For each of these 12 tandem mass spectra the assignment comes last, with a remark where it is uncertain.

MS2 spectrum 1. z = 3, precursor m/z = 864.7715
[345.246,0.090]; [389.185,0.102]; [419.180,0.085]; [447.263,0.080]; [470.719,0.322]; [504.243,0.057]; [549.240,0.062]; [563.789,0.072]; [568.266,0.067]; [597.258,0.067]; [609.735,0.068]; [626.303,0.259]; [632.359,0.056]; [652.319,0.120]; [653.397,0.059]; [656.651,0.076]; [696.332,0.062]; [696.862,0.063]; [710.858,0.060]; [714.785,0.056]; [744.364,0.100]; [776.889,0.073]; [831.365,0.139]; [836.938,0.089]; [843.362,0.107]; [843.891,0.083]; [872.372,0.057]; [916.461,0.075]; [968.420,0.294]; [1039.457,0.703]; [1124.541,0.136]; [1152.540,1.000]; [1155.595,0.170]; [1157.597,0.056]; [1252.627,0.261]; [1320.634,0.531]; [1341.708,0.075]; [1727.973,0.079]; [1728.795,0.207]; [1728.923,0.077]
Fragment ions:
y_3 345.246
b_12++ 626.303
b_8 831.365
b_9 968.420
b_10 1039.457
b_22++ 1124.541
b_11 1152.540
y_11 1155.595
b_13-H2O 1320.634
y_13 1341.708
Assignment: FSTHESAAHAIVSVN[Deamidated]GTTIEGHVVK (0.65); else something else (0.35)

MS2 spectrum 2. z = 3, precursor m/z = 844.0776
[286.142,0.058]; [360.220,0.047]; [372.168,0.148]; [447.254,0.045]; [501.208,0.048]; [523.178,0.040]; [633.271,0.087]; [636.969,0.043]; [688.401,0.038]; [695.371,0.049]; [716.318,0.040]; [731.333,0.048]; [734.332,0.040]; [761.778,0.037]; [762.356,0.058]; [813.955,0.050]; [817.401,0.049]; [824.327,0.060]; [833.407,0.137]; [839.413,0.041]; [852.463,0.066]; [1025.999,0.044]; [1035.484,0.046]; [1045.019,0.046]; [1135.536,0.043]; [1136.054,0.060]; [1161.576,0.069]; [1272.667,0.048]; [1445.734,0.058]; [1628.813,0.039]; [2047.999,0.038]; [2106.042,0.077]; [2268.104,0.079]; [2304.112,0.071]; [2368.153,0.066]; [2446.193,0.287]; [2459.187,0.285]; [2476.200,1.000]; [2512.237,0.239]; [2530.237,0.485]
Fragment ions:
y_3 360.220
b_3 372.168
y_4 447.254
b_6 633.271
y_6 688.401
b_7-H2O 716.318
b_7 734.332
b_8 833.407
b_19++ 1135.536
y_19++ 1161.576
y_19-H2O 2304.112
y_20 2459.187
parent 2530.237
Assignment: AHYGGFTVQNEANK[Hex]YQISVNK (0.60); else something else (0.40)

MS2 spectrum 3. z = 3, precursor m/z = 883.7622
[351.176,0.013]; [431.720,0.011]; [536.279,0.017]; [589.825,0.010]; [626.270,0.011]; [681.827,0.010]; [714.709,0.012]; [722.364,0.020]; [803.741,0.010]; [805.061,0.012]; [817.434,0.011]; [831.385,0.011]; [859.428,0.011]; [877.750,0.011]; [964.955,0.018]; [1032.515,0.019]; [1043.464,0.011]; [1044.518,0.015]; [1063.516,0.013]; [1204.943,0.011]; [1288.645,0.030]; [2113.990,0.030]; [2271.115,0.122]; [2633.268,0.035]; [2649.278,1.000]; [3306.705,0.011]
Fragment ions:
y_4 536.279
y_5 722.364
b_8 817.434
y_6 859.428
parent-H2O+++ 877.750
y_17-NH3++ 964.955
b_11-H2O 1044.518
y_10 1288.645
b_20 2113.990
y_20 2271.115
parent 2649.278
Assignment: GPSHPLDLGTSSPN[Deamidated]TSQIHWTPYR (0.80); else something else (0.20)

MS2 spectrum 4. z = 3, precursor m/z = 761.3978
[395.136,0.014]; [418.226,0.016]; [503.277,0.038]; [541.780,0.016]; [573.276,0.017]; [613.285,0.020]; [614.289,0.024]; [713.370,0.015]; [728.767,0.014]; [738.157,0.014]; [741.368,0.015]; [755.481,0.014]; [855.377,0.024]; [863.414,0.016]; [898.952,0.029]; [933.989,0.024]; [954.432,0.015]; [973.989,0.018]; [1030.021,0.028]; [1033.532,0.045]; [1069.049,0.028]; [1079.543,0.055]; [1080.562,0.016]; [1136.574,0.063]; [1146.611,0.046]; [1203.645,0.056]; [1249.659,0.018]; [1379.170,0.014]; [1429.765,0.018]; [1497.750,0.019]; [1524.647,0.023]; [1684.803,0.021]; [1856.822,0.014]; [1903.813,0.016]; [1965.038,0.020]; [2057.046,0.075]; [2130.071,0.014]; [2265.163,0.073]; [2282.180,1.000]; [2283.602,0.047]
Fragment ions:
y_4 418.226
b_5 613.285
b_7 863.414
b_18-NH3++ 973.989
b_9 1033.532
y_10 1079.543
y_11 1136.574
b_10 1146.611
b_11 1203.645
y_12 1249.659
y_19 2057.046
parent 2282.180
Assignment: [Delta:H(2)C(2)]-KAEEEHLGILGPQLHADVGDK (0.25); else something else (0.75)

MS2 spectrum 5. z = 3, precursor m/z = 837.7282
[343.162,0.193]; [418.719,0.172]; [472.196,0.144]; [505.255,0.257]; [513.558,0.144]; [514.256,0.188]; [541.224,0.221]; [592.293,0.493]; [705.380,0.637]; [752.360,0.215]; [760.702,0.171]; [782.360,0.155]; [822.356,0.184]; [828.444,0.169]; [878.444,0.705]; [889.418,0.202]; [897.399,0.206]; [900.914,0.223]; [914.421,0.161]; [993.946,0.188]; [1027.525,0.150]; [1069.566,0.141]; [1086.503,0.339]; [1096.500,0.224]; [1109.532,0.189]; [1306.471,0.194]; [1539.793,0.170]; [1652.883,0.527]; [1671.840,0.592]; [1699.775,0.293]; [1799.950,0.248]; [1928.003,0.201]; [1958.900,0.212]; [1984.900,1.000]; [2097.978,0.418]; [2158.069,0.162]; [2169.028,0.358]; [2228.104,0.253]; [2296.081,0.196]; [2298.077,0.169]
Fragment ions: nothing assigned
Assignment: unknown

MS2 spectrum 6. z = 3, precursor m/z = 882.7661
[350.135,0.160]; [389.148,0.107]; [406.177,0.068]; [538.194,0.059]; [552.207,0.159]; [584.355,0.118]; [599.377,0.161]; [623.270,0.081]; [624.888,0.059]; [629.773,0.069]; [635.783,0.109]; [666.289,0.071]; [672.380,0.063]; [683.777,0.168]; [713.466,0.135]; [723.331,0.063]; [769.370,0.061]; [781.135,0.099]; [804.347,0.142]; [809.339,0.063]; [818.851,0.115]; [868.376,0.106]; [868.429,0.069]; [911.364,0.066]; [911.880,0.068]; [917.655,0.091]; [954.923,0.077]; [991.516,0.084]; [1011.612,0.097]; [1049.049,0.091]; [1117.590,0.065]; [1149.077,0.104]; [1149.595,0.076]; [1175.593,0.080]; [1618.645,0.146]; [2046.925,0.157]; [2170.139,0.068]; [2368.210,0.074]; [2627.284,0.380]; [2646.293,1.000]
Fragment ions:
b_3 350.135
int. DAMA 389.148
b_5 552.207
y_11++ 584.355
y_5 599.377
b_15-H2O++ 809.339
b_17++ 911.364
y_9 1011.612
y_21++ 1149.077
y_22-H2O++ 1175.593
b_15-NH3 1618.645
y_22 2368.210
parent 2646.293
Assignment: YDAMALGNHEFDN[Deamidated]GVEGLIEPLLK (0.75); else YDAMALGN[Deamidated]HEFDNGVEGLIEPLLK (0.10); else something else (0.15)

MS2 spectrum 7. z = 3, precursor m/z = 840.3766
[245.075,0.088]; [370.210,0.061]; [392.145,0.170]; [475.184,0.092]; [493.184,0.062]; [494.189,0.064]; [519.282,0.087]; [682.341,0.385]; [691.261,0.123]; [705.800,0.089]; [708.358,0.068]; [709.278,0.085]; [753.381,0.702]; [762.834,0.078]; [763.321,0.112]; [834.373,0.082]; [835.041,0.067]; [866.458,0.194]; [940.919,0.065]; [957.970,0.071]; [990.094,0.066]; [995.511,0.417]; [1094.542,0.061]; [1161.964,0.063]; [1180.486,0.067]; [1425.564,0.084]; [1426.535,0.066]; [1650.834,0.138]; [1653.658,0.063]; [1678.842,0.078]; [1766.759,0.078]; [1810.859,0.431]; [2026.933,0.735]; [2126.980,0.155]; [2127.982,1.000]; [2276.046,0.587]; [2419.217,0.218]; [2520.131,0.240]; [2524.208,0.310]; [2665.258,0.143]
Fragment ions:
b_2 245.075
b_3 392.145
b_4-H2O 475.184
b_4 493.184
y_5 519.282
y_6 682.341
b_6-H2O 691.261
b_6 709.278
y_7 753.381
parent-H2O+++ 834.373
y_8 866.458
y_9 995.511
b_12 1425.564
y_15 1650.834
b_14 1653.658
b_15 1766.759
y_16 1810.859
y_18 2026.933
y_19 2127.982
Assignment: DEFTN[Deamidated]TC[Carbamidomethyl]PSDKEVEIAYSDVAK (0.95)

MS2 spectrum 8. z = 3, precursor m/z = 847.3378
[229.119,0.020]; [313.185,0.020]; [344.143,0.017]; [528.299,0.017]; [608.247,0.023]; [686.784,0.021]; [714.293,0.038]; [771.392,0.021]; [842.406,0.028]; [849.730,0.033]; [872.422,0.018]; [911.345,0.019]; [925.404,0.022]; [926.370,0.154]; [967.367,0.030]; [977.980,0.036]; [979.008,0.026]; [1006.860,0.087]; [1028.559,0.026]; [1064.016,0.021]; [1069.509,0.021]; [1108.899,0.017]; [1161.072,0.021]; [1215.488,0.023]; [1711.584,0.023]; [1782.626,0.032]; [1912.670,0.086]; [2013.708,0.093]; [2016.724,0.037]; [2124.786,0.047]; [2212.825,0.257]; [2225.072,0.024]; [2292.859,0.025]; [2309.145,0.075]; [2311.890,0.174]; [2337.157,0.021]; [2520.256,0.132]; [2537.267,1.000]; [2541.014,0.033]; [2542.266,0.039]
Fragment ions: nothing assigned
Assignment: unassigned

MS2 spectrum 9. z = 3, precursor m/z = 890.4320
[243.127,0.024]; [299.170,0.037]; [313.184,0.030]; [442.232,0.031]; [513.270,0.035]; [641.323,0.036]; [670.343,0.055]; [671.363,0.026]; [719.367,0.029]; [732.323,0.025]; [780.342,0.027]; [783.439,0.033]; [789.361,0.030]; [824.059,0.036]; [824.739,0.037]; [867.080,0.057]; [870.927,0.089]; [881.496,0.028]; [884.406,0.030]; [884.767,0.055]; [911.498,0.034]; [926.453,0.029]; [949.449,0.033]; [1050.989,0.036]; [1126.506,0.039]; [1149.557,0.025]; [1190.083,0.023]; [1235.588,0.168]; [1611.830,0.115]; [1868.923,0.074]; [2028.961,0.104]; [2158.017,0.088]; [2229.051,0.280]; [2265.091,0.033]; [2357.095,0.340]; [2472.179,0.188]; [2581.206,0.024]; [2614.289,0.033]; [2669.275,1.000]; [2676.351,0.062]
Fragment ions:
b_3 313.184
b_4 442.232
b_5 513.270
b_6 641.323
y_6 670.343
y_7 783.439
y_21+++ 824.059
y_15++ 870.927
parent-H2O+++ 884.406
parent-NH3+++ 884.767
y_8 911.498
y_16-NH3++ 926.453
b_19++ 1126.506
y_21++ 1235.588
y_14 1611.830
y_16 1868.923
y_17 2028.961
y_20 2357.095
y_22-NH3 2581.206
parent 2669.275
Assignment: AQLEAQC[Carbamidomethyl]QEPC[Carbamidomethyl]KDTVQIHDITGK (0.90)

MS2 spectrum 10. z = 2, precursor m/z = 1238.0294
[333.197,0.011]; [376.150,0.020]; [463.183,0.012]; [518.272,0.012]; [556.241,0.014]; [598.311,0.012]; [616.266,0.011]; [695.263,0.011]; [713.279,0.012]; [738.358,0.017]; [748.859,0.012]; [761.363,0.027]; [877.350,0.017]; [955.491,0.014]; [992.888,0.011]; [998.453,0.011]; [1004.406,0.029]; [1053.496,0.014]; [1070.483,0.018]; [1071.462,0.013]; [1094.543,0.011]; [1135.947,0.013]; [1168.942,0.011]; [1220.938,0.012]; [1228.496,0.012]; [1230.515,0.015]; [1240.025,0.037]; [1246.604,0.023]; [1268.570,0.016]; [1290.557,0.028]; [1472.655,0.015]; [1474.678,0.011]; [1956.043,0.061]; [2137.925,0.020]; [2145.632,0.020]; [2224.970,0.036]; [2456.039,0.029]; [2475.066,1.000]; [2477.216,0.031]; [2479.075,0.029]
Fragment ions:
y_4 518.272
y_5-NH3 616.266
b_6-H2O 695.263
b_6 713.279
y_6 761.363
b_8 1004.406
y_18 2137.925
y_19 2224.970
parent 2475.066
Assignment: SYSPYDYQPC[Carbamidomethyl]LAGPN[Deamidated]QDFHSK (0.75); else something else (0.25)

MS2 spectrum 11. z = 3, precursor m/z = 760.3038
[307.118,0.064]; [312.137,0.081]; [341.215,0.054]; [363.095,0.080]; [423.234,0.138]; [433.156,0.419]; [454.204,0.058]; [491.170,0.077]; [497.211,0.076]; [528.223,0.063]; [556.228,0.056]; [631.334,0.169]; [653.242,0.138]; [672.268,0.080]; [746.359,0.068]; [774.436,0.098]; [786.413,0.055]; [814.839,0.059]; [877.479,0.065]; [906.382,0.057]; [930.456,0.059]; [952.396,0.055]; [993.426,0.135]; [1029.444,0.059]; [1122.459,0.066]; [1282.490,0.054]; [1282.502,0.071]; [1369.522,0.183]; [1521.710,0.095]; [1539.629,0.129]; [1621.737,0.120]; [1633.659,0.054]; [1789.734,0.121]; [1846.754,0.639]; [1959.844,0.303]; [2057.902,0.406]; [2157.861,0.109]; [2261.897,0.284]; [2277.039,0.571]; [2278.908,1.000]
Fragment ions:
int. SC[Carbamidomethyl]D 363.095
y_3 423.234
b_3 433.156
y_8++ 497.211
y_5 631.334
b_5 653.242
y_6 746.359
y_7 906.382
y_8 993.426
y_9 1122.459
y_10 1282.490
y_11 1369.522
y_13 1539.629
y_15 1789.734
y_16 1846.754
y_17 1959.844
parent 2278.908
Assignment: C[Cysteinyl]PIGYSGLSC[Carbamidomethyl]ESC[Carbamidomethyl]DAHFTR (0.85); else something else (0.15)

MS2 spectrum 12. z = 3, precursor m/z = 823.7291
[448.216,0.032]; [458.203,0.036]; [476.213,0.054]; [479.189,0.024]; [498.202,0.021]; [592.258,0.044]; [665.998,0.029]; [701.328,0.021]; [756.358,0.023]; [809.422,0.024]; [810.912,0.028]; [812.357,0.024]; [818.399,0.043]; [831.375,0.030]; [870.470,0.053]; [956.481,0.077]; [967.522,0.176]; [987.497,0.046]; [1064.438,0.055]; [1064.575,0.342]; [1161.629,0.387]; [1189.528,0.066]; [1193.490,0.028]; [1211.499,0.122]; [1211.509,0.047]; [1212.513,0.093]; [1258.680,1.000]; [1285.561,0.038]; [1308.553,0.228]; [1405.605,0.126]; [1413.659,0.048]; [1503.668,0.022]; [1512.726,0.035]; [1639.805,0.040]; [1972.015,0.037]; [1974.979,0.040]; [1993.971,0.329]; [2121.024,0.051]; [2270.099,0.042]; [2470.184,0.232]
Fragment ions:
b_4-H2O 458.203
b_4 476.213
int. PD[Cation:Na]FP 479.189
b_6 701.328
b_7-H2O 812.357
y_7 870.470
y_8 967.522
b_9 1064.438
y_9 1064.575
y_10 1161.629
b_10-H2O 1193.490
b_10 1211.499
y_11 1258.680
b_11 1308.553
b_12 1405.605
y_14 1639.805
y_17 1993.971
Assignment: EAFQPQEPDFPPPPPDLEQLR with a sodium ion in place of a proton (+21.982 Da); the site is not settled (0.40); else something else (0.60)

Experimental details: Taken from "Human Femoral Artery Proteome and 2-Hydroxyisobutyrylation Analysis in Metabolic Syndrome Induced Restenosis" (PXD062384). Species: Homo sapiens. The study examines how metabolic syndrome relates to restenosis after stenting in peripheral arterial disease, profiling the proteome and lysine 2-hydroxyisobutyrylation (Khib) in human femoral artery tissue. Whole-proteome and Khib-modified peptide analyses were performed on restenotic vessels from patients with and without metabolic syndrome. Proteolysis was carried out with trypsin. Recorded on timsTOF Pro. The peak lists were processed by MaxQuant, which moves fragments of known charge to their 1+ m/z.